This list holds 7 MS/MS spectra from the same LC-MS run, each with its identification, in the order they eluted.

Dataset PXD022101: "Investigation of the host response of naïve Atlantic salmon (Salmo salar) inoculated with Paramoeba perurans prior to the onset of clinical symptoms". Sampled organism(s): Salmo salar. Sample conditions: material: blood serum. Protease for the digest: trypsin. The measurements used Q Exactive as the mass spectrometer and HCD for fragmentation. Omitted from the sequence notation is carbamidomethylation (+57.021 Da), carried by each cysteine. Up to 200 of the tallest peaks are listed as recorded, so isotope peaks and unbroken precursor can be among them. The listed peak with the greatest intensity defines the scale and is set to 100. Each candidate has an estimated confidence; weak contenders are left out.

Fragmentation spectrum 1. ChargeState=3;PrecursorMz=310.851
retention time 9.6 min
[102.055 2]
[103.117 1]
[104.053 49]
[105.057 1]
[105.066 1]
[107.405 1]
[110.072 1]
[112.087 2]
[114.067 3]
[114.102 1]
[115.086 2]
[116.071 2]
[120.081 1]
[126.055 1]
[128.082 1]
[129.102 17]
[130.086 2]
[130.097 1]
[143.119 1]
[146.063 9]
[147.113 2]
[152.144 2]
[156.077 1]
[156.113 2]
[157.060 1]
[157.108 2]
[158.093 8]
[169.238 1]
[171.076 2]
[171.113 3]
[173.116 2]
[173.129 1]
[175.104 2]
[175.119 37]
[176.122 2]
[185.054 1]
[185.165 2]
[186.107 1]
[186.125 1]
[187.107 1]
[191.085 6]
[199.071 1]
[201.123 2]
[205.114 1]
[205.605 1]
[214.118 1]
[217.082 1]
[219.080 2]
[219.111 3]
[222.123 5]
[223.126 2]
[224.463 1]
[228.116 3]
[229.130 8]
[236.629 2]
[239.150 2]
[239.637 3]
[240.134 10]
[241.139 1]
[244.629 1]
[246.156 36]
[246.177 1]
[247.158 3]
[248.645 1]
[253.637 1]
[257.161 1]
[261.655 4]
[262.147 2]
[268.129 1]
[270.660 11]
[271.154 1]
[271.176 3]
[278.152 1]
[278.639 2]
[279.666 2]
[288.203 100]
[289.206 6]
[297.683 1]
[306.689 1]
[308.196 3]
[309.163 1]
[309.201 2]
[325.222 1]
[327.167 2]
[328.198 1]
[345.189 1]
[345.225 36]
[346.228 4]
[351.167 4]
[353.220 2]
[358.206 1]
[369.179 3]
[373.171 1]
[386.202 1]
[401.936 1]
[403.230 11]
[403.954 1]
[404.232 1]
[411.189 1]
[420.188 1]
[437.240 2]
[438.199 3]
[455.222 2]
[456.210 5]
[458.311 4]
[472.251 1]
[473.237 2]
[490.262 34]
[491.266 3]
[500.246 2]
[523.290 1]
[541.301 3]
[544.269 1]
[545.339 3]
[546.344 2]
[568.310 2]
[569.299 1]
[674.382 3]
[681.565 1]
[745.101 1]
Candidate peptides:
1) QKESLVAR: 0.99
Share of listed intensity explained: 34%
Protein's organism: Salmo salar
Neutral mass: 929.531 Da
Assignments: 102.055 immonium E, 112.087 immonium R-17, 120.081 b2-18^2+, 157.108 y1-18, 158.093 y1-17, 173.116 y3^2+, 175.119 y1, 176.122 y1 isotope, 228.116 b4-18^2+, 229.130 y2-17, 239.150 b2-18, 240.134 b2-17, 241.139 b2-17 isotope, 246.156 y2, 247.158 y2 isotope, 257.161 b2, 328.198 y3-17, 345.225 y3, 346.228 y3 isotope, 358.206 a3, 369.179 b3-17, 386.202 b3, 455.222 b4-18, 456.210 b4-17, 458.311 y4, 473.237 b4, 545.339 y5, 546.344 y5 isotope, 568.310 b5-18, 569.299 b5-17, 674.382 y6

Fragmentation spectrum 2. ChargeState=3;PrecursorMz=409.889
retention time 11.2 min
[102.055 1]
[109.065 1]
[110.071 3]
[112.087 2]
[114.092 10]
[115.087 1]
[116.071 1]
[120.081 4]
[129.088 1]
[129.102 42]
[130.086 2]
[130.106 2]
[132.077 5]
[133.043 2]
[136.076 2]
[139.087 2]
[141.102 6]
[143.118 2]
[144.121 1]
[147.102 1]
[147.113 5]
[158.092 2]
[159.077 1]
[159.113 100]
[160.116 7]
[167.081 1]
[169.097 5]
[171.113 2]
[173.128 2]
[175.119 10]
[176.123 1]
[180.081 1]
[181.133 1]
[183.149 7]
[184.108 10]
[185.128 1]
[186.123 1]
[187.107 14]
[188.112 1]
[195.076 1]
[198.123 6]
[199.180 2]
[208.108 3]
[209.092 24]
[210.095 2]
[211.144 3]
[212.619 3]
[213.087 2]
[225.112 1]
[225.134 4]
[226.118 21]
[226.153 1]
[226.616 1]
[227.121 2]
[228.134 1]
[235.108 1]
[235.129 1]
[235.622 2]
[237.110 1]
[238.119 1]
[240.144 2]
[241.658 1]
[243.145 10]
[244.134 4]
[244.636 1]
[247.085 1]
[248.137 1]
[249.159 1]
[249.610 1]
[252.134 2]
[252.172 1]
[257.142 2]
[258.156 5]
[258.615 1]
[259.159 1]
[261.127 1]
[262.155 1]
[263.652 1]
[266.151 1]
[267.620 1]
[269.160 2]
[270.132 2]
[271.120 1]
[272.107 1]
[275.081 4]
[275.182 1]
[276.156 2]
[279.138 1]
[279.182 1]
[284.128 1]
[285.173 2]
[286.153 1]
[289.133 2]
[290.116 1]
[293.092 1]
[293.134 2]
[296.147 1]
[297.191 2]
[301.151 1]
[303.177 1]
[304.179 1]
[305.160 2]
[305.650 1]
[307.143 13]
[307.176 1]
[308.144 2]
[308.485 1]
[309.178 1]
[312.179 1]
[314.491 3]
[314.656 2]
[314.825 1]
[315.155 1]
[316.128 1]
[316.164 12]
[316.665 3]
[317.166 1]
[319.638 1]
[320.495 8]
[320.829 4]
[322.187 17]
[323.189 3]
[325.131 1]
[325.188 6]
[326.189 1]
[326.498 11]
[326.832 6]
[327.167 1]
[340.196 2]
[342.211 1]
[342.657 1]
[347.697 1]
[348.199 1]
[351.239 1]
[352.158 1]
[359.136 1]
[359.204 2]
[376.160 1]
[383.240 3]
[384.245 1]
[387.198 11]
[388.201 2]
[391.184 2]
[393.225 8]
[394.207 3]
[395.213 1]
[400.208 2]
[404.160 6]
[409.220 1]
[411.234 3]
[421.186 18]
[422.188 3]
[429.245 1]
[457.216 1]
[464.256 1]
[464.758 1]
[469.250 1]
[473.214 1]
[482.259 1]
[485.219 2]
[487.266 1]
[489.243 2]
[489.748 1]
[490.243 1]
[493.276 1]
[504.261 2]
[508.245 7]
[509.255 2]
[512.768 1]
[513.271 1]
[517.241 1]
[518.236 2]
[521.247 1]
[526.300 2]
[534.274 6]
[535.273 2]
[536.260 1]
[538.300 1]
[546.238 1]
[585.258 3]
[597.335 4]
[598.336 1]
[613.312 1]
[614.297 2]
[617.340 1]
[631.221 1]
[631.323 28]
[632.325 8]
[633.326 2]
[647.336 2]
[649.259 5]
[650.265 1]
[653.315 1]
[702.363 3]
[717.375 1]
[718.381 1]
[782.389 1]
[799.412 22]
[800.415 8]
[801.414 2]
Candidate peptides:
1) SVNKPAPINCK: 0.99
Share of listed intensity explained: 53%
Protein's organism: Salmo salar
Neutral mass: 1226.645 Da
Assignments: 129.102 y1-18, 130.086 y1-17, 130.106 y1-18 isotope, 133.043 immonium C(cam), 147.113 y1, 159.113 a2, 160.116 a2 isotope, 169.097 b2-18, 183.149 internal PI-28, 187.107 b2, 188.112 b2 isotope, 211.144 internal PI, 226.153 internal KP, 228.134 internal IN, 243.145 internal NK, 247.085 internal NC-28, 263.652 b5^2+, 266.151 internal PAP, 275.081 internal NC, 289.133 y2-18, 290.116 y2-17, 297.191 internal KPA, 301.151 b3, 307.143 y2, 308.144 y2 isotope, 316.164 y5^2+, 316.665 y5^2+ isotope, 317.166 y5^2+ 2nd isotope, 325.188 internal PIN, 326.189 internal PIN isotope, 340.196 internal NKP, 342.211 internal VNK, 347.697 b7^2+, 400.208 y7^2+, 404.160 y3-17, 411.234 internal NKPA, 421.186 y3, 422.188 y3 isotope, 429.245 b4, 464.256 y8^2+, 464.758 y8^2+ isotope, 485.219 internal PINC, 493.276 internal PAPIN, 512.768 y9-17^2+, 513.271 y9-17^2+ isotope, 517.241 y4-17, 526.300 b5, 534.274 y4, 535.273 y4 isotope, 597.335 b6, 598.336 b6 isotope, 614.297 y5-17, 631.323 y5, 632.325 y5 isotope, 633.326 y5 2nd isotope, 702.363 y6, 782.389 y7-17, 799.412 y7, 800.415 y7 isotope, 801.414 y7 2nd isotope

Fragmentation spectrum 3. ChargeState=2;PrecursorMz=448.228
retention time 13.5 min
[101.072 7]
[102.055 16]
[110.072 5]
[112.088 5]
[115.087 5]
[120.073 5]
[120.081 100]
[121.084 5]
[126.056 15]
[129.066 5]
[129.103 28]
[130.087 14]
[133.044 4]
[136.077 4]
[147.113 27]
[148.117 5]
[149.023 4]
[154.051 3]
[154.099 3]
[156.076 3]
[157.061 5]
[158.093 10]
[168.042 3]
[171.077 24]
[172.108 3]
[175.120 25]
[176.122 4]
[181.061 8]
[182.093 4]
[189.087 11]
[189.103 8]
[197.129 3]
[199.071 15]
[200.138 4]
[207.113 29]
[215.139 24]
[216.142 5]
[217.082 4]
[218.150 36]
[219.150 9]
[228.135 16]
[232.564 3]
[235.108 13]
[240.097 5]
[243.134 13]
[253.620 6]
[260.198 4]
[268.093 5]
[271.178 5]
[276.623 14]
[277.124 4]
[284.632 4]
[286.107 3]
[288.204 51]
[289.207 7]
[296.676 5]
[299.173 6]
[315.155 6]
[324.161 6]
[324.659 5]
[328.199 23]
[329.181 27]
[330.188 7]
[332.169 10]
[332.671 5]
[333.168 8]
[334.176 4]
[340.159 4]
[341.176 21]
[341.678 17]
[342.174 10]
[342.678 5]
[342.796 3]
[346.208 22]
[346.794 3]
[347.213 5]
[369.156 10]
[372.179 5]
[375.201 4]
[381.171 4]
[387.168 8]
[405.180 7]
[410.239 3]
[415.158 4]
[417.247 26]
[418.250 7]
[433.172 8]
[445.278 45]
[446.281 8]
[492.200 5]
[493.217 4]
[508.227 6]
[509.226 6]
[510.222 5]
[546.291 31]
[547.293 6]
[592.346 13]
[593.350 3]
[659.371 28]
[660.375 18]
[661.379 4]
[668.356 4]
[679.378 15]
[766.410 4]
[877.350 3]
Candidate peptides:
1) ESSFVQAK: 0.99
Share of listed intensity explained: 41%
Protein's organism: Salmo salar
Neutral mass: 894.441 Da
Assignments: 101.072 immonium Q, 102.055 a1, 120.081 immonium F, 121.084 immonium F isotope, 129.103 y1-18, 130.087 y1-17, 147.113 y1, 148.117 y1 isotope, 189.087 a2, 199.071 b2-18, 200.138 y2-18, 217.082 b2, 218.150 y2, 286.107 b3-18, 296.676 y5^2+, 299.173 internal VQA, 328.199 y3-18, 329.181 y3-17, 334.176 internal SFV, 346.208 y3, 347.213 y3 isotope, 375.201 internal FVQ, 433.172 b4-18, 445.278 y4, 446.281 y4 isotope, 592.346 y5, 593.350 y5 isotope, 679.378 y6, 766.410 y7

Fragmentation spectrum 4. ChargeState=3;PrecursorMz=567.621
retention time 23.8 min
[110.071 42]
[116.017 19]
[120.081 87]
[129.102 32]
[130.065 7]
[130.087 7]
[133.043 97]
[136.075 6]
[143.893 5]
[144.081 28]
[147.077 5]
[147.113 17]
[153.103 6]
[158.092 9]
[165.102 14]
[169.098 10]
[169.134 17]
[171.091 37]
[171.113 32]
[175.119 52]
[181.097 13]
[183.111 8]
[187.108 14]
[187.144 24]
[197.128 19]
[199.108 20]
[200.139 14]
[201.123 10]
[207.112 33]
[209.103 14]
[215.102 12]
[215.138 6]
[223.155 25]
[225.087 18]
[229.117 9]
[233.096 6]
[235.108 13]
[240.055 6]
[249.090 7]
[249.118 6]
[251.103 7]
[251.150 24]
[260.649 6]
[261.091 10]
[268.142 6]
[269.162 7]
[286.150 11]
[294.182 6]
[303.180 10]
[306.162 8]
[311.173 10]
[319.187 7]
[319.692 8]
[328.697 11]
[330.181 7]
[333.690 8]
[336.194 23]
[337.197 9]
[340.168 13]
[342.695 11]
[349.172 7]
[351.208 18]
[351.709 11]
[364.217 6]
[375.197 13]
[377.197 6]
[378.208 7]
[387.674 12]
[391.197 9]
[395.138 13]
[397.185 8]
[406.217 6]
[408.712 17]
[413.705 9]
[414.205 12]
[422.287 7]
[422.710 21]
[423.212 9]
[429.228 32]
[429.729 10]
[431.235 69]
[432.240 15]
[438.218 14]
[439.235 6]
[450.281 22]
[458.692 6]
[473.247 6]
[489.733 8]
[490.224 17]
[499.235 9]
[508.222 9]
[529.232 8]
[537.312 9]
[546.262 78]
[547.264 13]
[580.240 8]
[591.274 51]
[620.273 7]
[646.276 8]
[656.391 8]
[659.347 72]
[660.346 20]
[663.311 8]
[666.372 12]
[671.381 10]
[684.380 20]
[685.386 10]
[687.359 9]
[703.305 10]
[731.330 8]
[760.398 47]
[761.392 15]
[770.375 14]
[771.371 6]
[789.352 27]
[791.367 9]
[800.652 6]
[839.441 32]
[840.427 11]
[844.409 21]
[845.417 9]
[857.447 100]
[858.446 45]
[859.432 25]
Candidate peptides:
1) KAHISFCPTLDQQR: 0.99
Share of listed intensity explained: 63%
Protein's organism: Salmo salar
Neutral mass: 1699.841 Da
Assignments: 110.071 immonium H, 120.081 immonium F, 133.043 immonium C(cam), 158.092 y1-17, 171.113 internal PT-28, 175.119 y1, 181.097 internal PT-18, 183.111 b2-17, 187.144 internal TL-28, 197.128 internal TL-18, 199.108 internal PT, 200.139 b2, 201.123 internal IS, 207.112 internal SF-28, 209.103 internal AH, 215.138 internal TL, 223.155 internal HI-28, 229.117 internal LD, 235.108 internal SF, 251.150 internal HI, 260.649 b5-17^2+, 269.162 b5^2+, 286.150 y2-17, 303.180 y2, 319.187 b3-18, 330.181 y5^2+, 333.690 b6-18^2+, 342.695 b6^2+, 395.138 internal SFC, 413.705 b7-18^2+, 414.205 y3-17, 422.287 a4, 422.710 b7^2+, 423.212 b7^2+ isotope, 429.228 y7^2+, 429.729 y7^2+ isotope, 431.235 y3, 432.240 y3 isotope, 450.281 b4, 508.222 internal ISFC, 529.232 y4-17, 537.312 b5, 546.262 y4, 547.264 y4 isotope, 656.391 a6, 659.347 y5, 660.346 y5 isotope, 666.372 b6-18, 684.380 b6, 685.386 b6 isotope, 760.398 y6, 839.441 y7-18, 840.427 y7-17, 844.409 b7, 845.417 b7 isotope, 857.447 y7, 858.446 y7 isotope

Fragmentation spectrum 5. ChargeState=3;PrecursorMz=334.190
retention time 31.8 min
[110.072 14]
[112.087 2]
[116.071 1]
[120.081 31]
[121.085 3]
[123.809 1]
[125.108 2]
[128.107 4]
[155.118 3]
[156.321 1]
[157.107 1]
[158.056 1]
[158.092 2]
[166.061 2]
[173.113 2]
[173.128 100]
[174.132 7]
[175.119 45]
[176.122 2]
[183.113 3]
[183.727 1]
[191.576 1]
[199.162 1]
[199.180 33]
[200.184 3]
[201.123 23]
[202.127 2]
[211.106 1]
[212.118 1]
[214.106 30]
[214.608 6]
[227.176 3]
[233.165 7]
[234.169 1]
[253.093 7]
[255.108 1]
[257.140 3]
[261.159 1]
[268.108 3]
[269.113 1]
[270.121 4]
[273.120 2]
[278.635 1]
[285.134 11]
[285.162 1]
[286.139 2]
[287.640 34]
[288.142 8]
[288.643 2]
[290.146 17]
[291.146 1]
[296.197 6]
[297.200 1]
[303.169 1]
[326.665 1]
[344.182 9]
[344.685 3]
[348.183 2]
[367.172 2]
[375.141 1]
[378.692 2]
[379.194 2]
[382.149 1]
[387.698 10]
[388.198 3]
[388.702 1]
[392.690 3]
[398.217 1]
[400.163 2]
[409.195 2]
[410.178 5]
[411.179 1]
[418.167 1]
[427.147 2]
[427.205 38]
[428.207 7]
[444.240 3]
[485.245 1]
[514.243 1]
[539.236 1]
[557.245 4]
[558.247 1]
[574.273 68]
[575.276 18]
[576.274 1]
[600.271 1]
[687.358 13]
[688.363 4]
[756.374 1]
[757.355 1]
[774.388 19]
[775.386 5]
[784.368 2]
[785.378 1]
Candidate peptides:
1) LLSLFHDR: 0.99
Share of listed intensity explained: 92%
Protein's organism: Salmo salar
Neutral mass: 999.548 Da
Assignments: 110.072 immonium H, 112.087 immonium R-17, 120.081 immonium F, 121.085 immonium F isotope, 157.107 y1-18, 158.092 y1-17, 173.128 internal LS-28, 174.132 internal LS-28 isotope, 175.119 y1, 176.122 y1 isotope, 183.113 internal LS-18, 199.180 a2, 200.184 a2 isotope, 201.123 internal LS, 202.127 internal LS isotope, 214.106 y3^2+, 214.608 y3^2+ isotope, 227.176 b2, 233.165 internal LF-28, 234.169 internal LF-28 isotope, 253.093 internal HD, 257.140 internal FH-28, 261.159 internal LF, 273.120 y2-17, 278.635 y4-18^2+, 285.134 internal FH, 286.139 internal FH isotope, 287.640 y4^2+, 288.142 y4^2+ isotope, 288.643 y4^2+ 2nd isotope, 290.146 y2, 291.146 y2 isotope, 296.197 b3-18, 297.200 b3-18 isotope, 344.182 y5^2+, 344.685 y5^2+ isotope, 378.692 y6-18^2+, 379.194 y6-18^2+ isotope, 387.698 y6^2+, 388.198 y6^2+ isotope, 388.702 y6^2+ 2nd isotope, 398.217 internal LFH, 400.163 internal FHD, 409.195 y3-18, 410.178 y3-17, 411.179 y3-17 isotope, 427.205 y3, 428.207 y3 isotope, 444.240 y7^2+, 557.245 y4-17, 558.247 y4-17 isotope, 574.273 y4, 575.276 y4 isotope, 576.274 y4 2nd isotope, 687.358 y5, 688.363 y5 isotope, 756.374 y6-18, 774.388 y6, 775.386 y6 isotope

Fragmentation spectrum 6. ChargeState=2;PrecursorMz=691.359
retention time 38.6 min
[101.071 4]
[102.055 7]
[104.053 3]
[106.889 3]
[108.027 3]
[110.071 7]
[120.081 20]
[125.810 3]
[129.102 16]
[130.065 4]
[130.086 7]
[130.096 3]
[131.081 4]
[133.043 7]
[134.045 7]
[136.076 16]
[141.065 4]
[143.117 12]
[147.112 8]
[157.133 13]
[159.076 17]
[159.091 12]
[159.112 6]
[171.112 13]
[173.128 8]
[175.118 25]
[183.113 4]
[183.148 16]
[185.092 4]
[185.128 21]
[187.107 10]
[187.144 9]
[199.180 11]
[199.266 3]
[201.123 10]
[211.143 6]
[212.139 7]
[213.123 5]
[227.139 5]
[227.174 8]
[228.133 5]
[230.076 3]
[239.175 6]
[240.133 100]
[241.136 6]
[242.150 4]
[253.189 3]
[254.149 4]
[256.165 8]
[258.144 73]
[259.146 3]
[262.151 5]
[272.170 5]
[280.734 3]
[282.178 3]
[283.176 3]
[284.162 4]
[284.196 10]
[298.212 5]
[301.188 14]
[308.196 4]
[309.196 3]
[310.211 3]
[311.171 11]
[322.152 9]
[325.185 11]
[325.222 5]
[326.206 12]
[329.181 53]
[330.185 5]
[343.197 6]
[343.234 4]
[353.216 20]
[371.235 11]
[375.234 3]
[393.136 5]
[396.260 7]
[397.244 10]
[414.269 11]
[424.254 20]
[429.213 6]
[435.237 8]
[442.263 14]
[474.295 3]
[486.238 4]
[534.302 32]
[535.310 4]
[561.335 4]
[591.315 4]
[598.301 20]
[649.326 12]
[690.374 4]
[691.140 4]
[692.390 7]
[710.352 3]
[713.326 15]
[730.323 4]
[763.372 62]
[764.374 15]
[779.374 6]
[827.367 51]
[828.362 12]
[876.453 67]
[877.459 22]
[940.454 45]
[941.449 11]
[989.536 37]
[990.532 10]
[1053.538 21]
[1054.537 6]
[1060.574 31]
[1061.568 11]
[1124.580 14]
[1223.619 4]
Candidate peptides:
1) ASVALINDYIM[+15.9949]R: 0.99
Share of listed intensity explained: 71%
Protein's organism: Salmo salar
Neutral mass: 1380.703 Da
Assignments: 104.053 immonium M, 131.081 a2, 136.076 immonium Y, 141.065 b2-18, 143.117 internal VA-28, 157.133 internal AL-28, 159.076 b2, 159.112 internal SV-28, 171.112 internal VA, 175.118 y1, 185.128 internal AL, 187.107 internal SV, 199.180 internal LI-28, 227.174 internal LI, 228.133 internal IN, 230.076 internal ND, 240.133 b3-18, 241.136 b3-18 isotope, 258.144 b3, 259.146 b3 isotope, 284.196 internal VAL, 298.212 internal ALI, 301.188 a4, 311.171 b4-18, 322.152 y2, 329.181 b4, 330.185 b4 isotope, 393.136 internal NDY, 414.269 a5, 424.254 b5-18, 435.237 y3, 442.263 b5, 534.302 y4-64, 535.310 y4-64 isotope, 598.301 y4, 649.326 y5-64, 713.326 y5, 763.372 y6-64, 764.374 y6-64 isotope, 827.367 y6, 876.453 y7-64, 877.459 y7-64 isotope, 940.454 y7, 941.449 y7 isotope, 989.536 y8-64, 990.532 y8-64 isotope, 1053.538 y8, 1054.537 y8 isotope, 1060.574 b10, 1061.568 b10 isotope, 1124.580 y9

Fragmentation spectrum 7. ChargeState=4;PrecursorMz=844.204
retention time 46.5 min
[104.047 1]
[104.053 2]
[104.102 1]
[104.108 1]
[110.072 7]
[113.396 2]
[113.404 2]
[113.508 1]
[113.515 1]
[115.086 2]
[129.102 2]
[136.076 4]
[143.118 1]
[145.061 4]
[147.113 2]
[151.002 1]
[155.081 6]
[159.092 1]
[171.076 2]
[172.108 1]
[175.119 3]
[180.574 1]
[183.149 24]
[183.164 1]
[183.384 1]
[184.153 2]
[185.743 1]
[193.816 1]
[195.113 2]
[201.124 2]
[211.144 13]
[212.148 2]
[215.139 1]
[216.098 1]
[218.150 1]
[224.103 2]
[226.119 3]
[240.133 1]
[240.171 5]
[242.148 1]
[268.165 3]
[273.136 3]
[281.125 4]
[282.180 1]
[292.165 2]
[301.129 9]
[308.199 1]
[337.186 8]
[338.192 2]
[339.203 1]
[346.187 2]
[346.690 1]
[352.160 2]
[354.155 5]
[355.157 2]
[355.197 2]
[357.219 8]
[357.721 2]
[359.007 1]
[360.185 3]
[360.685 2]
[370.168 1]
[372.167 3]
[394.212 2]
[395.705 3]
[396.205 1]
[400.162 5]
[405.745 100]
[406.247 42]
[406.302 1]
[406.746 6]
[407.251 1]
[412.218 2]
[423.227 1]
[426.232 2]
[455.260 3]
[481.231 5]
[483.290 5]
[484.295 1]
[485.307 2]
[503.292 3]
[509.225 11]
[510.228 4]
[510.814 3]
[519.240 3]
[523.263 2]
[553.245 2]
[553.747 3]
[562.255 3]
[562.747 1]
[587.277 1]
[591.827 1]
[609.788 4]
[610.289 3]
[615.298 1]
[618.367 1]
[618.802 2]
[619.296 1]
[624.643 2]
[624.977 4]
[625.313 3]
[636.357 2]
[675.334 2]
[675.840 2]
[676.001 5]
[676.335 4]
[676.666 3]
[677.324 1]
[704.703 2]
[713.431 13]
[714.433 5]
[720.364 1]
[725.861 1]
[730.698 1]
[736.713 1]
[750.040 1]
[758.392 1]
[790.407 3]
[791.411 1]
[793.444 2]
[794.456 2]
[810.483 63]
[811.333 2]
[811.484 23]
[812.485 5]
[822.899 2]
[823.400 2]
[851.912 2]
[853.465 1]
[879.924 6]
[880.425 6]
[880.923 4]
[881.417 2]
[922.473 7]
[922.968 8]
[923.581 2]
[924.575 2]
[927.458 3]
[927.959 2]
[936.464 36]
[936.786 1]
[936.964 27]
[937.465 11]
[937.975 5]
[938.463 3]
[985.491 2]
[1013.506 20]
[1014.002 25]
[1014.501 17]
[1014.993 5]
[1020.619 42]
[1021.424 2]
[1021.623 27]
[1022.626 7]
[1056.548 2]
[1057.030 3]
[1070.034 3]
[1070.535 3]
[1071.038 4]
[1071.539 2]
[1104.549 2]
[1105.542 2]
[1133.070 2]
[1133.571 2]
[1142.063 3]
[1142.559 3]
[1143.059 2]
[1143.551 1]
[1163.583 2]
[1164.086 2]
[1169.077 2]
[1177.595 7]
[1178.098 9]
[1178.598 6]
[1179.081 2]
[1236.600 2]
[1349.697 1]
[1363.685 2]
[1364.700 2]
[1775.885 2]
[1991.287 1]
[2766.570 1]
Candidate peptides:
1) HYAHPIAMDSLLTGHGGLPGISGAPLPPIQTVR: 0.99
Share of listed intensity explained: 82%
Protein's organism: Salmo salar
Neutral mass: 3372.787 Da
Assignments: 104.053 immonium M, 110.072 immonium H, 136.076 immonium Y, 145.061 internal SG, 155.081 internal PG, 175.119 y1, 183.149 internal PI-28, 184.153 internal PI-28 isotope, 195.113 internal PP, 201.124 internal SL, 211.144 internal PI, 212.148 internal PI isotope, 215.139 internal LT, 216.098 internal SGA, 226.119 internal GAP, 242.148 internal IQ, 268.165 internal GLP, 273.136 a2, 282.180 internal PIA, 301.129 b2, 308.199 internal PLP, 339.203 internal PIQ, 354.155 b3-18, 355.157 b3-18 isotope, 355.197 internal PGIS, 357.219 y6^2+, 357.721 y6^2+ isotope, 360.185 b6^2+, 360.685 b6^2+ isotope, 372.167 b3, 395.705 b7^2+, 396.205 b7^2+ isotope, 405.745 y7^2+, 406.247 y7^2+ isotope, 406.746 y7^2+ 2nd isotope, 407.251 y7^2+ 3rd isotope, 412.218 internal PGISG, 481.231 a4, 503.292 y4, 509.225 b4, 510.228 b4 isotope, 510.814 y9^2+, 553.245 b10-18^2+, 553.747 b10-18^2+ isotope, 562.255 b10^2+, 609.788 b11-18^2+, 610.289 b11-18^2+ isotope, 618.367 y12^2+, 618.802 b11^2+, 624.643 b18^3+, 624.977 b18^3+ isotope, 625.313 b18^3+ 2nd isotope, 675.334 b12^2+, 675.840 b12^2+ isotope, 676.001 b20^3+, 676.335 b20^3+ isotope, 676.666 b20^3+ 2nd isotope, 713.431 y6, 714.433 y6 isotope, 725.861 b13^2+, 790.407 b7, 791.411 b7 isotope, 793.444 y7-17, 810.483 y7, 811.484 y7 isotope, 812.485 y7 2nd isotope, 822.899 b15^2+, 823.400 b15^2+ isotope, 879.924 b17^2+, 880.425 b17^2+ isotope, 880.923 b17^2+ 2nd isotope, 923.581 y8, 927.458 b18-18^2+, 927.959 b18-18^2+ isotope, 936.464 b18^2+, 936.964 b18^2+ isotope, 937.465 b18^2+ 2nd isotope, 937.975 b18^2+ 3rd isotope, 1013.506 b20^2+, 1014.002 b20^2+ isotope, 1014.501 b20^2+ 2nd isotope, 1020.619 y9, 1021.623 y9 isotope, 1022.626 y9 2nd isotope, 1070.034 b21^2+, 1070.535 b21^2+ isotope, 1071.038 b21^2+ 2nd isotope, 1071.539 b21^2+ 3rd isotope, 1104.549 b22-18^2+, 1133.070 b23-18^2+, 1133.571 b23-18^2+ isotope, 1142.063 b23^2+, 1142.559 b23^2+ isotope, 1143.059 b23^2+ 2nd isotope, 1143.551 b23^2+ 3rd isotope, 1177.595 b24^2+, 1178.098 b24^2+ isotope, 1178.598 b24^2+ 2nd isotope, 1236.600 b11